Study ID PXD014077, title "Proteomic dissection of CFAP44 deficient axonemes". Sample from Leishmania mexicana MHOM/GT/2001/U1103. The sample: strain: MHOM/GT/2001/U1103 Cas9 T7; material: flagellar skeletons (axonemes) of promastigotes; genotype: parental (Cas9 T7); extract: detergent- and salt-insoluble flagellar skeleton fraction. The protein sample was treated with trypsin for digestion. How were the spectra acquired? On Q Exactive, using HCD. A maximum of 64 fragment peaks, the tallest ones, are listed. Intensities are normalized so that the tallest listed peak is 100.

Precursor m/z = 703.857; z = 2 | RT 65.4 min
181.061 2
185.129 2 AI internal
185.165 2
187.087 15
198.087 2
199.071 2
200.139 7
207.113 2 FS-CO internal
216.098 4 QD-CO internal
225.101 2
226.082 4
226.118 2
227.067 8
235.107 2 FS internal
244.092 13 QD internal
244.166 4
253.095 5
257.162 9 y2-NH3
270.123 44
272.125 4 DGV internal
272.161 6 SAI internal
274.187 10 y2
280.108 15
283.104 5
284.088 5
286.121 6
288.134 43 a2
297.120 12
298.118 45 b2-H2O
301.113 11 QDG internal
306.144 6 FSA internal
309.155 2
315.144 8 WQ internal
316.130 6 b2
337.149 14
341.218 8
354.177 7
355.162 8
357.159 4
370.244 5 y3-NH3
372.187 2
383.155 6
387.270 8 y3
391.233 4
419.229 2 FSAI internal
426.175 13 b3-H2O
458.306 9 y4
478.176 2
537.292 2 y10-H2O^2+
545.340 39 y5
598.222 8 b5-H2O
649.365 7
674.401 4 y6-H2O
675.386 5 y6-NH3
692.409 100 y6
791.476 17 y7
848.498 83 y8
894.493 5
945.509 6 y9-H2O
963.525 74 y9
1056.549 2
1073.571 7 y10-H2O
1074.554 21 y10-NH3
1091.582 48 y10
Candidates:
1. EWQDGVFSAIVR 99%
PTMs: none
Formula: C64H95N17O19
Calculated mass: 1405.6990 Da
Bond coverage: 9 of 11
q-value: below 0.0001
Species: Leishmania mexicana
Observed mass: 1405.699 Da
Stretches of unproven order: E1-W2, V11-R12